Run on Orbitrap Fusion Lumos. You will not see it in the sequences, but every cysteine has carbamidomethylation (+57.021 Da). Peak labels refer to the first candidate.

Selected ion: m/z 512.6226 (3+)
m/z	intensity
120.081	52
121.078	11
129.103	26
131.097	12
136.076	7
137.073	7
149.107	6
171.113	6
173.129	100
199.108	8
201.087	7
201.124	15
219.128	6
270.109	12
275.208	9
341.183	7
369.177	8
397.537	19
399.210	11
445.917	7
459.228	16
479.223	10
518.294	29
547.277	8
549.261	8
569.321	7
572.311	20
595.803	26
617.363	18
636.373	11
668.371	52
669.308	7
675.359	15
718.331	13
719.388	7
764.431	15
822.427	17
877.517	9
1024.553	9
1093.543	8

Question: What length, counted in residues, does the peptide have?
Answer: Its length is 14 residues.

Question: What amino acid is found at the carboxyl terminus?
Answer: That is lysine (K).

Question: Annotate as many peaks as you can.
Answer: 275.208 [y2 +KK], 518.294 [y5 +GGE], 617.363 [y6 +V], 764.431 [y7 +F], 877.517 [y8 +I], 1024.553 [y9 +M(+15.99)], 569.321 [y10++ +I], 668.371 [y12++ +PT], 445.917 [y12+++], 201.124 [b2 +SI], 129.103 [y1-H2O], 636.373 [y12-CH4SO++], 173.129 [a2], 171.113 [internal PT-CO], 199.108 [internal PT], 459.228 [internal PTIM(+15.99)], 572.311 [internal PTIM(+15.99)I], 719.388 [internal PTIM(+15.99)IF], 120.081 [F immonium]

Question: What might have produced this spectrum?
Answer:
1. SIPTIM(+15.99)IFVGGEKK | firm, 99%